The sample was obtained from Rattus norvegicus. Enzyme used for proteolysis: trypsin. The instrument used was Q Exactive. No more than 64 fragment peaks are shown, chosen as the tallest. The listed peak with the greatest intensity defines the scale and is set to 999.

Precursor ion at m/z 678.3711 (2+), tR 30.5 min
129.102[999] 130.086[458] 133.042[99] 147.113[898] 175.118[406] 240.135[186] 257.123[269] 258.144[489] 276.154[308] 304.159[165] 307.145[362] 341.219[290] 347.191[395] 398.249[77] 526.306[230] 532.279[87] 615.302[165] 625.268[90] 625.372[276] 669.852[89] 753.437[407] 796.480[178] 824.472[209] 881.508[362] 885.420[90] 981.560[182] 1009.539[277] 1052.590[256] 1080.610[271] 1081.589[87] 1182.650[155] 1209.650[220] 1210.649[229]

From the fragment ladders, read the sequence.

The precursor's neutral mass is 1354.728 Da, given m/z 678.3711 and charge 2+.

y series, read from the C-terminus, starting from water plus a proton (19.018):
y1 147.113: +128.095 = K
y2 276.154: +129.041 = E
y3 347.191: +71.037 = A
y5 532.279: +185.088 = a gap that could be A + N, or G + Q
Delta mass, final y ion to intact peptide (MH+): 823.46 = a stretch of undetermined residues

b series, read from the N-terminus, beginning at a proton (1.007):
b(n) 398.249: +397.242 = a stretch of undetermined residues
b(n) 526.306: +128.057 = Q
b(n) 625.372: +99.066 = V
b(n) 753.437: +128.065 = Q
b(n) 824.472: +71.035 = A
b(n) 881.508: +57.036 = G
b(n) 1080.610: +199.102 = a gap that could be A + Q
b(n) 1209.650: +129.040 = E
(MH+ - H2O) less the final b ion: 128.07 = K

From b 881.508, y 347.191 and the neutral mass: 128.04 = Q

So far the sequence reads <gap 397.242>QVQAGQAEK, with masses in place of the unread parts.

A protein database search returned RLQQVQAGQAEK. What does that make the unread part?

397.242: RLQ, 397.244 by calculation
The peptide's calculated mass is 1354.732 Da.

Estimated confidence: confident, 99%
Peak labels:
  147.113 y1
  276.154 y2
  347.191 y3
  532.279 y5
  398.249 b3
  526.306 b4
  625.372 b5
  753.437 b6
  824.472 b7
  881.508 b8
  1009.539 b9
  1080.610 b10
  1209.650 b11
  129.102 y1-H2O
  130.086 y1-NH3
  258.144 y2-H2O
  796.480 a7
  981.560 a9
  1052.590 a10
  669.852 prec-NH3++
  257.123 internal-QQ
  1210.649 b11 iso1